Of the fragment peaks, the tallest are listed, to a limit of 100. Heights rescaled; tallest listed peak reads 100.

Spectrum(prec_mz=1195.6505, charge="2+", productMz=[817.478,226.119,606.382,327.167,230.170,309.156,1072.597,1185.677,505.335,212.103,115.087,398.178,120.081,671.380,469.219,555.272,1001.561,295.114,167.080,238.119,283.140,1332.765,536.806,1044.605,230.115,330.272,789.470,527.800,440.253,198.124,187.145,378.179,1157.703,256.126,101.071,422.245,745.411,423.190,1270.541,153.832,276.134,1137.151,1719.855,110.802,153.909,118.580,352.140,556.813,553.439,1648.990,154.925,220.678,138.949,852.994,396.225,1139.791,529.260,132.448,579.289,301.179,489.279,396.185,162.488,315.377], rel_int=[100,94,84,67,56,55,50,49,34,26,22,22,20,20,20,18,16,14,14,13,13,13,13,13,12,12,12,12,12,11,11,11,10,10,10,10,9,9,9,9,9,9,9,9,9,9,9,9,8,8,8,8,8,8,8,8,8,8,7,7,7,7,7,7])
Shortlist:
1. K[TMT6plex]FTPNPSAIFQTSAPQTLNV [55%]
2. FK[TMT6plex]TPNPSAIFQTSAPQTLNV [15%]
Observed mass: 2389.286 Da
What each peak is (first sequence): 101.071 (immonium Q), 120.081 (immonium F), 230.170 (whole tag), 309.156 (internal PNP), 327.167 (internal PQT), 330.272 (a1), 396.185 (internal PNPS), 440.253 (internal PQTL), 505.335 (b2), 606.382 (b3), 671.380 (y6), 817.478 (b5), 1001.561 (b7), 1044.605 (a8), 1072.597 (b8), 1185.677 (b9), 1332.765 (b10)

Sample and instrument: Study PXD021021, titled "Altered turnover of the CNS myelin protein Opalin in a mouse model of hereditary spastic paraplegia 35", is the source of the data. The sample is from Mus musculus. Sample conditions: material: brain myelin; mixed conditions: wild type and FA2H knockout at 6, 13 and 17 months. The digest was prepared with trypsin. Run on LTQ Orbitrap Velos. Fragment peaks have been charge-reduced to 1+ wherever their charge could be determined.